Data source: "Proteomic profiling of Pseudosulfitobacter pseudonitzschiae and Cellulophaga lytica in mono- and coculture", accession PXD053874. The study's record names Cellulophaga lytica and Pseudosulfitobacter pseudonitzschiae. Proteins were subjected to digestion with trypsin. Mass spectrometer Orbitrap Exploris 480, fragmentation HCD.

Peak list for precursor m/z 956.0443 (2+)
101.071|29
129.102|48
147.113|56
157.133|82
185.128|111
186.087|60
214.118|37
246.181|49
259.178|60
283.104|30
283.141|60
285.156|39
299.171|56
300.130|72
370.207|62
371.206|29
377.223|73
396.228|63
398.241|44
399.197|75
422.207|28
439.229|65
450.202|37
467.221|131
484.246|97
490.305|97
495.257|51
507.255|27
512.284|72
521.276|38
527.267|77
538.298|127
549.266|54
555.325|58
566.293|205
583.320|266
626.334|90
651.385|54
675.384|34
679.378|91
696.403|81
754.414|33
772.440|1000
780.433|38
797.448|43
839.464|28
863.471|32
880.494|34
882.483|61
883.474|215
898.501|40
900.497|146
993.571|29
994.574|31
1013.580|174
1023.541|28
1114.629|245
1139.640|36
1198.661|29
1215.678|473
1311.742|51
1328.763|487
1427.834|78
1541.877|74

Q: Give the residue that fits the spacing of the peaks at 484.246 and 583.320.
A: The difference is 99.074, which corresponds to valine (V), residue mass 99.068.

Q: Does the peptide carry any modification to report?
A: No, none to report.

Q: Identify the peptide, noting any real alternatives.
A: ALGQNVLTTLQPGQLMVK
Chance of being right: 0.99
Next best: n/a

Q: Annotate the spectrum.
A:
101.07  immonium Q
129.10  y1-H2O
147.11  y1
157.13  a2
185.13  b2
186.09  int. GQ
214.12  int. NV
246.18  y2
283.14  int. QPG
299.17  int. LGQ
300.13  int. GQN
370.21  b4
377.22  y3
399.20  int. GQNV
467.22  b5-NH3
484.25  b5
490.31  y4
527.27  int. PGQLM
555.33  a6
566.29  b6-NH3
583.32  b6
626.33  int. PGQLMV
675.38  y6
679.38  b7-NH3
696.40  b7
772.44  y7
780.43  b8-NH3
797.45  b8
880.49  b9-H2O
883.47  y8-NH3
898.50  b9
900.50  y8
993.57  b10-H2O
994.57  b10-H2O iso1
1013.58  y9
1114.63  y10
1139.64  b11
1198.66  y11-NH3
1215.68  y11
1311.74  y12-NH3
1328.76  y12
1427.83  y13
1541.88  y14

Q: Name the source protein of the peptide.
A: Signal recognition particle protein (ffh, F0RF31, Cellulophaga lytica), residues 59 to 76.

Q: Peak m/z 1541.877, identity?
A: The ion y14 accounts for m/z 1541.877: the last 14 residues (NVLTTLQPGQLMVK), charge 1+.

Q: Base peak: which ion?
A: You are looking at y7 at m/z 772.440, which corresponds to the last 7 residues (PGQLMVK), charge 1+.